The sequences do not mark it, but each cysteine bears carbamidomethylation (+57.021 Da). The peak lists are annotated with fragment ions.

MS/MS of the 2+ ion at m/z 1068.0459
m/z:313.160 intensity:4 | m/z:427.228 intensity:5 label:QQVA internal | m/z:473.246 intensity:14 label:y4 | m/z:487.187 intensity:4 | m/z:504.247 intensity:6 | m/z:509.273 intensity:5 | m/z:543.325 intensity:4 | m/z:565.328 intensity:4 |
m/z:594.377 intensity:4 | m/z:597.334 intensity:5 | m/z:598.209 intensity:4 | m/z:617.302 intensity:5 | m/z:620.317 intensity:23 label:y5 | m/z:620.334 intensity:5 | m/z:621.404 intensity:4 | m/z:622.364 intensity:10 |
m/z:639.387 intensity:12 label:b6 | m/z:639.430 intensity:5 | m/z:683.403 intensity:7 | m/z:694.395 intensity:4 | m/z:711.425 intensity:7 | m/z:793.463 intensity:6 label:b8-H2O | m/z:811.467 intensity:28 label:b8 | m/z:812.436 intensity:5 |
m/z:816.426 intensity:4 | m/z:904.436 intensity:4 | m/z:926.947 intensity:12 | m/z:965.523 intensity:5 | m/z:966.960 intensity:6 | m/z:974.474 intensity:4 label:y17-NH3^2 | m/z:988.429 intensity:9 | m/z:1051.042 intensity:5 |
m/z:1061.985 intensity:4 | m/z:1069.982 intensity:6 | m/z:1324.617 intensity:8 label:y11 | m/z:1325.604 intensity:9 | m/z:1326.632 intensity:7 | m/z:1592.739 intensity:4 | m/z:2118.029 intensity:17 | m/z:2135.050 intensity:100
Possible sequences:
#1 GLLQQVATPSDLYEFPNSR, tentative
Observed mass: 2134.077 Da

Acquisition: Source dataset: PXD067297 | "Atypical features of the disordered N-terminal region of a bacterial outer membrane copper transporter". Taxon: Caulobacter vibrioides NA1000. Conditions of this sample: strain: NA1000; medium: PYE. The protease used was trypsin. MS used: timsTOF Pro.